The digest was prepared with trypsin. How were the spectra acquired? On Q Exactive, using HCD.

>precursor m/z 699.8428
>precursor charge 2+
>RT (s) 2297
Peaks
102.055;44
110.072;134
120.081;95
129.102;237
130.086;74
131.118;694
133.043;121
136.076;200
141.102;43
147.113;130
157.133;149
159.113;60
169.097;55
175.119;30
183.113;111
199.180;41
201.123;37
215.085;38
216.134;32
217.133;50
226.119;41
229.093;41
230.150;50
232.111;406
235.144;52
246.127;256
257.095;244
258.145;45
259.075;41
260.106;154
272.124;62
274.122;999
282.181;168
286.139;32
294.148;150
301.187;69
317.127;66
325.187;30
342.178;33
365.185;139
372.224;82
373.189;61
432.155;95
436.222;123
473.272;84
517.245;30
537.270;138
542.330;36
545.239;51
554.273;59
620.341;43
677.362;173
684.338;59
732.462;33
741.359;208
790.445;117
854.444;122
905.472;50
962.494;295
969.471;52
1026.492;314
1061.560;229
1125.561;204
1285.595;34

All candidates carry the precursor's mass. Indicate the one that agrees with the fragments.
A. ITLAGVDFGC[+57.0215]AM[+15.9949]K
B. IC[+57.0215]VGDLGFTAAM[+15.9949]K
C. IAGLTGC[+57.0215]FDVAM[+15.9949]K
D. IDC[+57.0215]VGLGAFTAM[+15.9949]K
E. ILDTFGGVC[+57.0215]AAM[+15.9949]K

Answer: B, IC[+57.0215]VGDLGFTAAM[+15.9949]K. Compare the matched b and y ions: 4 for A, 15 for B, 4 for C, 8 for D and 5 for E.

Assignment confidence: 99%
Ions assigned: immonium F 120.08, y1-H2O 129.10, y1-NH3 130.09, immonium C(cam) 133.04, y1 147.11, y2-CH4SO 230.15, internal-C[+57.0215]V-CO 232.11, a2 246.13, internal-C[+57.0215]V 260.11, internal-VGD 272.12, b2 274.12, internal-GDL 286.14, y2 294.15, y3-CH4SO 301.19, internal-C[+57.0215]VG 317.13, y3 365.19, y4-CH4SO 372.22, b3 373.19, internal-C[+57.0215]VGD 432.16, y4 436.22, y5-CH4SO 473.27, a5 517.25, y5 537.27, b5 545.24, y11-H2O++ 554.27, y6-CH4SO 620.34, y7-CH4SO 677.36, y6 684.34, y7 741.36, y8-CH4SO 790.45, y8 854.44, y9-CH4SO 905.47, y10-CH4SO 962.49, y9 969.47, y10 1026.49, y11-CH4SO 1061.56, y11 1125.56, y12 1285.60